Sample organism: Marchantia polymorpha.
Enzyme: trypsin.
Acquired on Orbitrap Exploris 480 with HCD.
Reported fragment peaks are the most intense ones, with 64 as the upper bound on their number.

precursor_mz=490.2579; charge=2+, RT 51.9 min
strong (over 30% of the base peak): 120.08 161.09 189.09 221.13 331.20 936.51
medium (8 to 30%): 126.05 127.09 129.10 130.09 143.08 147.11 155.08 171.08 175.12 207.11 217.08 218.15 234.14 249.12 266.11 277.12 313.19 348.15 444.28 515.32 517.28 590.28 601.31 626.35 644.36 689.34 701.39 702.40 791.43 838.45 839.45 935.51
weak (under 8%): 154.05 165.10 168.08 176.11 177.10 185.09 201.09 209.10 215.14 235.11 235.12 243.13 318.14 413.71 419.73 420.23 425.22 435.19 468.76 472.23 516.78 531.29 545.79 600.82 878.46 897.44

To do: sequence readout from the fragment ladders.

The neutral mass is 978.501 Da for the 2+ precursor at m/z 490.2579.

Stepping through the y ions from the C-terminus, beginning from water plus a proton (19.018):
y1 147.11: +128.09 = K
y2 234.14: +87.03 = S
y3 331.20: +97.06 = P
y4 444.28: +113.08 = L/I
y5 515.32: +71.04 = A
y6 644.36: +129.04 = E
y7 791.43: +147.07 = F
y8 878.46: +87.03 = S
Gap from the last y ion to MH+: 101.05 = T

Matched peptide: TSFEALPSK. Calculated mass: 978.502 Da. The ladders do not distinguish L from I.

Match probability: 99%
Labelled peaks:
147.11 → y1
234.14 → y2
331.20 → y3
444.28 → y4
515.32 → y5
644.36 → y6
791.43 → y7
878.46 → y8
189.09 → b2
129.10 → y1-H2O
130.09 → y1-NH3
313.19 → y3-H2O
626.35 → y6-H2O
171.08 → b2-H2O
318.14 → b3-H2O
161.09 → a2
185.09 → int(PS)
201.09 → int(EA)
207.11 → int(SF-CO)
235.11 → int(SF)
277.12 → int(FE)
348.15 → int(FEA)
435.19 → int(SFEA)
120.08 → immonium F
Apparently also in the isolation window: TFQGPPHGIQVER (3+, m/z 489.26): y1 175.12, b2 249.12, y4 531.29, y6 701.39, y7 838.45, y8 935.51